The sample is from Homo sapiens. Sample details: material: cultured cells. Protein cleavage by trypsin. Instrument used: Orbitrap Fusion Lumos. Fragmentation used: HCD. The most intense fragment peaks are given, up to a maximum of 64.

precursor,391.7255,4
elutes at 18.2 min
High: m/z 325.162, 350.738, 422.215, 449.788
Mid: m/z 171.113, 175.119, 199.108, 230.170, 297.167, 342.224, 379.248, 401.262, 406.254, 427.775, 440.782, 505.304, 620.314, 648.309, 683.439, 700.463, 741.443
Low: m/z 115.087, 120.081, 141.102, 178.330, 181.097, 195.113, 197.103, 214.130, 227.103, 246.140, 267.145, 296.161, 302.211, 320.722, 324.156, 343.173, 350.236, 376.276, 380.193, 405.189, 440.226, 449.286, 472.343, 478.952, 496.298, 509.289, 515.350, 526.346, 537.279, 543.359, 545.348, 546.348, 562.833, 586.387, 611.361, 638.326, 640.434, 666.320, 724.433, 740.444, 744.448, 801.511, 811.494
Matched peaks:
m/z 175.119: y1 +R
m/z 302.211: y3++ +AK[+229.1629]
m/z 700.463: y4 +P
m/z 350.738: y4++
m/z 801.511: y5 +T
m/z 401.262: y5++
m/z 449.788: y6++ +P
m/z 562.833: y8++ +PE
m/z 611.361: y9++ +P
m/z 478.952: y11+++ +GR
m/z 343.173: b3 +EGR
m/z 440.226: b4 +P
m/z 537.279: b5 +P
m/z 666.320: b6 +E
m/z 515.350: y2-NH3
m/z 586.387: y3-NH3
m/z 683.439: y4-NH3
m/z 342.224: y4-NH3++
m/z 440.782: y6-H2O++
m/z 505.304: y7-H2O++
m/z 325.162: b3-H2O
m/z 422.215: b4-H2O
m/z 648.309: b6-H2O
m/z 638.326: a6
m/z 171.113: internal-PT-CO
m/z 181.097: internal-PT-H2O
m/z 195.113: internal-PP
m/z 199.108: internal-PT
m/z 214.130: internal-GR
m/z 227.103: internal-PE
m/z 296.161: internal-PTP
m/z 324.156: internal-PPE
m/z 230.170: cleaved tag
Ranked matches:
#1 EGRPPEPTPAK[+229.1629]R (high)
Modified residues: a TMT 6/10/11-plex tag on K11
Formula: C65[13C]4H115N20[15N]O20
Calculated monoisotopic mass: 1562.8732 Da
Precursor mass error: -0.2 ppm
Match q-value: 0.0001
Protein: Serine/arginine repetitive matrix protein 2 (SRRM2, Q9UQ35)
Neutral mass: 1562.873 Da